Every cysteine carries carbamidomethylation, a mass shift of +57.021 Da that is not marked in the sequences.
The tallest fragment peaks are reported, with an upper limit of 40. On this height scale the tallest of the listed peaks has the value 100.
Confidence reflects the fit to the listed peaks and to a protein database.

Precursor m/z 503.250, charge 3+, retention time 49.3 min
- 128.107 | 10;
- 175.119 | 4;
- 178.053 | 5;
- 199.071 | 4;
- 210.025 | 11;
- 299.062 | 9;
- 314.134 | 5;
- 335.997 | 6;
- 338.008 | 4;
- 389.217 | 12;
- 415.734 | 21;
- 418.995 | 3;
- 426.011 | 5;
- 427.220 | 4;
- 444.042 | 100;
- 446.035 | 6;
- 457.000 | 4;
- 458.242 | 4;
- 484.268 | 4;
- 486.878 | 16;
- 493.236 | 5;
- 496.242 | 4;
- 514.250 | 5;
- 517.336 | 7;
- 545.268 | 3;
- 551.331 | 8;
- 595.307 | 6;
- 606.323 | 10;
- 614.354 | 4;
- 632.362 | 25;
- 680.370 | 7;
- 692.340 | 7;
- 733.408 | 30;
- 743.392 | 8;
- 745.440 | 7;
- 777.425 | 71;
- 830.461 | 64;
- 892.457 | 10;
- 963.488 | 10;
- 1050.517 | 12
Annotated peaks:
  175.119 y1+ +R
  551.331 y4+ +TFK
  680.370 y5+ +E
  777.425 y6+ +P
  389.217 y6++
  892.457 y7+ +D
  963.488 y8+ +A
  1050.517 y9+ +S
  199.071 b2-H2O+
Match: DTAGLSADPETFKR - 99%
PTMs: none; Intensity explained: 26%; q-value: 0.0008; Precursor neutral mass: 1506.728 Da; Termini: one end was not made by the enzyme; Order not fixed by the main ion series: D1-L5, T11-K13

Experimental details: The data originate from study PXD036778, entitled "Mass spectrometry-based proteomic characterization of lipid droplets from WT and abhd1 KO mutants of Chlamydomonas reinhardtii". Sample organism: Chlamydomonas reinhardtii. Recorded for this sample: material: isolated lipid droplets; treatment: nitrogen starvation; genotype: abhd1-1 knockout. The digest was prepared with trypsin. The mass spectrometer was Q Exactive HF.